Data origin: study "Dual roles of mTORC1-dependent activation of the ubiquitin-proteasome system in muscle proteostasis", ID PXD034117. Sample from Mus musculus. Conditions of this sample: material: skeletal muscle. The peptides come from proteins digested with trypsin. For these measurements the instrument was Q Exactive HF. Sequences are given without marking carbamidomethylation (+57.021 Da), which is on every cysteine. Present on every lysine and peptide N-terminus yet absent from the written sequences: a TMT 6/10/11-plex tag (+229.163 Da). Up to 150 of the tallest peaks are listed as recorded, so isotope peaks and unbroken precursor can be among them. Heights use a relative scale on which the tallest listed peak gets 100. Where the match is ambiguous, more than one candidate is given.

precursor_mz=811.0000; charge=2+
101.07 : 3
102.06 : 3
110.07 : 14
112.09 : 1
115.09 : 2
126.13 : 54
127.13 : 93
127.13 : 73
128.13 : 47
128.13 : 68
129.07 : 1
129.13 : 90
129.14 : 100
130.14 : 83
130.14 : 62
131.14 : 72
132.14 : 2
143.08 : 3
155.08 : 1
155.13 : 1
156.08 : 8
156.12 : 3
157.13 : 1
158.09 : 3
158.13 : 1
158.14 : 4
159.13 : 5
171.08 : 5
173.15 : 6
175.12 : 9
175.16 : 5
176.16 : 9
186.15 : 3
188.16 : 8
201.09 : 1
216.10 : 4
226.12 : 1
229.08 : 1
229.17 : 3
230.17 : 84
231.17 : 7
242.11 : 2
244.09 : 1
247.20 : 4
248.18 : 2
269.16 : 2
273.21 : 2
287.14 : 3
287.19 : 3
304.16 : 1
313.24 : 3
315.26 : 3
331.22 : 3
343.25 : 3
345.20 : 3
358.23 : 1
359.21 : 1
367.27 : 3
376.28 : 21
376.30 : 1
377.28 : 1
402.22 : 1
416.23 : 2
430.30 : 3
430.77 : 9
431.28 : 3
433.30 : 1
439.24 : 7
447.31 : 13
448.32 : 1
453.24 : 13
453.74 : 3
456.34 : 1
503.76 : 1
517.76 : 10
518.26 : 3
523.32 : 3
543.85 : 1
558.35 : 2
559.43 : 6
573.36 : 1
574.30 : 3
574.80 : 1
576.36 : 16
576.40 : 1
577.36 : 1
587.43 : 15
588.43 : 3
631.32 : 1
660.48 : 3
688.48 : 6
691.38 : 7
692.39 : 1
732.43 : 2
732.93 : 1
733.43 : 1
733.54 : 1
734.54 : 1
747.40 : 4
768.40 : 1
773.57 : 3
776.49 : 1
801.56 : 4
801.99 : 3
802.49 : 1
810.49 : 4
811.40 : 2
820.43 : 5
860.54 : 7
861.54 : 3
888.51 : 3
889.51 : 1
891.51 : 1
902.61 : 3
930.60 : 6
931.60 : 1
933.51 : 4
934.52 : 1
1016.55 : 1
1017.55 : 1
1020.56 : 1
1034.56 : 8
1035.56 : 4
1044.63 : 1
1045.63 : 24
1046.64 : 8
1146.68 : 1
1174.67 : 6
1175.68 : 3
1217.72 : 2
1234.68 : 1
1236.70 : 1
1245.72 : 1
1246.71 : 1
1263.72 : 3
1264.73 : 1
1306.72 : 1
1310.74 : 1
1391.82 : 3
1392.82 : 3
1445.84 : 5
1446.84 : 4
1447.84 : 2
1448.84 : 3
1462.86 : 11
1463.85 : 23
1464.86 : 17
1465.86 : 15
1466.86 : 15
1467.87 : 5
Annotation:
ion	m/z
y1+ +K	376.28
y2+ +A	447.31
y3+ +E	576.36
y4+ +D	691.38
y5+ +E	820.43
y6+ +L	933.51
y7+ +T	1034.56
b1+ +K	587.43
b2+ +T	688.48
b3+ +L	801.56
b4+ +E	930.60
b5+ +D	1045.63
b5++	523.32
b6+ +E	1174.67
b7+ +A	1245.72
y3-H2O+	558.35
y7-H2O+	1016.55
a1+	559.43
a2+	660.48
a3+	773.57
a4+	902.61
a6+	1146.68
a7+	1217.72
prec-H2O++	801.99
Imm-E	102.06
intact tag	230.17
tag reporter	126.13
tag reporter	127.13
tag reporter	127.13
tag reporter	128.13
tag reporter	128.13
tag reporter	129.13
tag reporter	129.14
tag reporter	130.14
tag reporter	130.14
tag reporter	131.14
tag reporter M+1	132.14
intact tag M+1	231.17
y1+ M+1	377.28
y2+ M+1	448.32
y3+ M+1	577.36
b1+ M+1	588.43
y4+ M+1	692.39
prec-H2O++ M+1	802.49
b4+ M+1	931.60
y6+ M+1	934.52
y7-H2O+ M+1	1017.55
y7+ M+1	1035.56
b5+ M+1	1046.64
b6+ M+1	1175.68
Candidate sequences:
#1 KTLEDEAK (0.90)
Modified residues: only the fixed ones; Chemical formula: C63[13C]12H128N13[15N]3O22; Cleavages seen: 7 of 7; Protein: Myosin-9 (Myh9, Q8VDD5); Protein positions: 1174-1181; Observed mass: 1619.985 Da